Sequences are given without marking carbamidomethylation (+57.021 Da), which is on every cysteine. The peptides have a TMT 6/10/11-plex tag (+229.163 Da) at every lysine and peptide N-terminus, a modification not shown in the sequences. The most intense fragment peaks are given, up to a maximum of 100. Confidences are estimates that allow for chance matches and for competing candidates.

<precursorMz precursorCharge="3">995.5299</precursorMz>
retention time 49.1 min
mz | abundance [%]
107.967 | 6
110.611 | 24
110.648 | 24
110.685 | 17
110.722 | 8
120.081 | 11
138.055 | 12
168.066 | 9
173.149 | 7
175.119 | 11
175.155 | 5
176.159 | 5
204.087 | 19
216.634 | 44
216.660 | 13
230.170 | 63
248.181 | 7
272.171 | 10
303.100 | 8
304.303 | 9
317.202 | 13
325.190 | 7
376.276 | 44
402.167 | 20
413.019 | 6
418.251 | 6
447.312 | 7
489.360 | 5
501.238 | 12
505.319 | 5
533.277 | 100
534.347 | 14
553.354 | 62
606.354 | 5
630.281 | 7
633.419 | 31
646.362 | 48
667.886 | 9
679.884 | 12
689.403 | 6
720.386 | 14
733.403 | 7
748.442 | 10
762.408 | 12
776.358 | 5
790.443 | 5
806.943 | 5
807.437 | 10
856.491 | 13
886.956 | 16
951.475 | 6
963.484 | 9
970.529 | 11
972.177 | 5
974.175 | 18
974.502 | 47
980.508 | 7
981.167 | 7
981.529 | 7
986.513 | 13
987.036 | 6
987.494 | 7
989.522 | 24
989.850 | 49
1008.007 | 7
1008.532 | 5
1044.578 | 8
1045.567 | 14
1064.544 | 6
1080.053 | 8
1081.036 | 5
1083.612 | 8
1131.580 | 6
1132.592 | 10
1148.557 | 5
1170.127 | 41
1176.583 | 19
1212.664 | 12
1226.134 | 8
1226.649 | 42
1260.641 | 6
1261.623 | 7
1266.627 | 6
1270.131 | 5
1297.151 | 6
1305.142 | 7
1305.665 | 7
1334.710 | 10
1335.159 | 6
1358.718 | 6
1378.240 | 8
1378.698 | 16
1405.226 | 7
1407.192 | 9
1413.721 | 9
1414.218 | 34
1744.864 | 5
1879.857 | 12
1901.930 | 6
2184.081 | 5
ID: STDLPLNIECFMNDKDVSAK
Posterior probability: 0.99
Modified residues: only the fixed ones
Formula: C121[13C]12H217N28[15N]3O41S2
Calculated mass: 2983.5603 Da
Precursor error: +2.5 ppm
Intensity explained: 51%
Bond coverage: 17 of 19
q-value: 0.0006
Taxon: Rattus norvegicus
Precursor neutral mass: 2983.568 Da
Residues whose order the peaks leave open: P5-L6, N13-D14
Fragment matches: 120.081 (immonium F), 230.170 (whole tag), 317.202 (b1+), 376.276 (y1+), 418.251 (b2+), 447.312 (y2+), 533.277 (b3+), 534.347 (y3+), 553.354 (y6++), 633.419 (y4+), 646.362 (b4+), 667.886 (y8++), 733.403 (y9++), 748.442 (y5+), 806.943 (y10++), 856.491 (b6+), 886.956 (y11++), 951.475 (y12++), 970.529 (b7+), 989.522 (precursor-H2O+++), 989.850 (precursor-NH3+++), 1008.007 (y13++), 1083.612 (b8+), 1170.127 (y16++), 1176.583 (b16++), 1212.664 (b9+), 1226.134 (b17++), 1226.649 (y17++), 1260.641 (b18-H2O++), 1305.142 (b19++), 1334.710 (y19++), 1879.857 (b14+), 1901.930 (y12+)

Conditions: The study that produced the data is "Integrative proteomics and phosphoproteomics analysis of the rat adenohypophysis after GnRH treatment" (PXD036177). Origin (species): Rattus norvegicus. Conditions of this sample: material: adenohypophysis; multiplexed conditions: negative control and GnRH (gonadorelin) treated. Protease for the digest: trypsin. The measurements used Q Exactive HF as the mass spectrometer and HCD for fragmentation.